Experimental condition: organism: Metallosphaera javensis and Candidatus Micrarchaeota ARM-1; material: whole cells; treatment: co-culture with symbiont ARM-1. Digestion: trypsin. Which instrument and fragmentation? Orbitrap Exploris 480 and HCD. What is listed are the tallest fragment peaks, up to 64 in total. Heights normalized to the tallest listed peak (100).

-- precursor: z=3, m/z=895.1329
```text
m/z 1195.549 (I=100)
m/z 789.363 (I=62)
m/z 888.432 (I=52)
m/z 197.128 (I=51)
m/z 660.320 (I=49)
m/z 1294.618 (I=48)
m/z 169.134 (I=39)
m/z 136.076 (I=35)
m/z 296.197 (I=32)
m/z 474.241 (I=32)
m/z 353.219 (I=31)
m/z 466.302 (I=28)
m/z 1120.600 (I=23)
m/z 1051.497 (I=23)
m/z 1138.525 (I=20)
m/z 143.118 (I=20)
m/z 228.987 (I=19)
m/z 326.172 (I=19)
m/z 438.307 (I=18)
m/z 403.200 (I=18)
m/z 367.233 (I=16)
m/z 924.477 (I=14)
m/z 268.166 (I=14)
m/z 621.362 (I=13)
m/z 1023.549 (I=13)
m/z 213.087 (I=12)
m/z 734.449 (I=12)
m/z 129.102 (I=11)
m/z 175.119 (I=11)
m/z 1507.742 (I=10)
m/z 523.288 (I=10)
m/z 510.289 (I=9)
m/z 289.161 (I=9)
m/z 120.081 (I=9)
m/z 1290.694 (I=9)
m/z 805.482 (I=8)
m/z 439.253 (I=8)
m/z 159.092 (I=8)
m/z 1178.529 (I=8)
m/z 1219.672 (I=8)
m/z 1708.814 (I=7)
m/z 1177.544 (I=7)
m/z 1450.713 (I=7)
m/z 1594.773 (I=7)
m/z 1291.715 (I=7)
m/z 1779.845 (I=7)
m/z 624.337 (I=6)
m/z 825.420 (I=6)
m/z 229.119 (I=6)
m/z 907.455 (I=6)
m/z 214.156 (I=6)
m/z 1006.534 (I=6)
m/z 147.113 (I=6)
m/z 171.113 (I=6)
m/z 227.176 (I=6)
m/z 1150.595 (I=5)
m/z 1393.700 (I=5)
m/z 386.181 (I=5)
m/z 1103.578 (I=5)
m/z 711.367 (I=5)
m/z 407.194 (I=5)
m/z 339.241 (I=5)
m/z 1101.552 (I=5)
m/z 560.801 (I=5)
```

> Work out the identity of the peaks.
136.076: immonium Y
143.118: a2
159.092: immonium W
169.134: int. PV-CO
171.113: b2
175.119: y1
197.128: int. PV
213.087: int. PD
227.176: int. IL
229.119: int. DI
268.166: b3
289.161: y2
296.197: int. PVV
326.172: int. PDI
339.241: a4
367.233: b4
386.181: y3-NH3
403.200: y3
407.194: int. VGSY
438.307: a5
439.253: int. PDIL
466.302: b5
474.241: y4
510.289: int. PDILA
621.362: int. PVVPDI
624.337: int. PDILAN
660.320: y5
789.363: y6
888.432: y7
1051.497: y8
1138.525: y9
1177.544: y10-H2O
1178.529: y10-NH3
1195.549: y10
1290.694: b14
1294.618: y11
1393.700: y12
1450.713: y13
1507.742: y14
1594.773: y15
1708.814: y16
1779.845: y17

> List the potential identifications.
GIPVVPDILANSGGVVGSYVEWANNR
Estimated confidence: 99%
Lower-ranked matches: none close

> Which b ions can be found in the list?
b2, b3, b4, b5 and b14.

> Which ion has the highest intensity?
The peak at m/z 1195.549 comes from y10, that is, the last 10 residues (GSYVEWANNR), charge 1+.

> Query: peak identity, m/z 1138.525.
Peak at m/z 1138.525, assigned y9: the last 9 residues (SYVEWANNR), charge 1+.

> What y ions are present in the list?
y1, y2, y3, y4, y5, y6, y7, y8, y9, y10, y11, y12, y13, y14, y15, y16 and y17.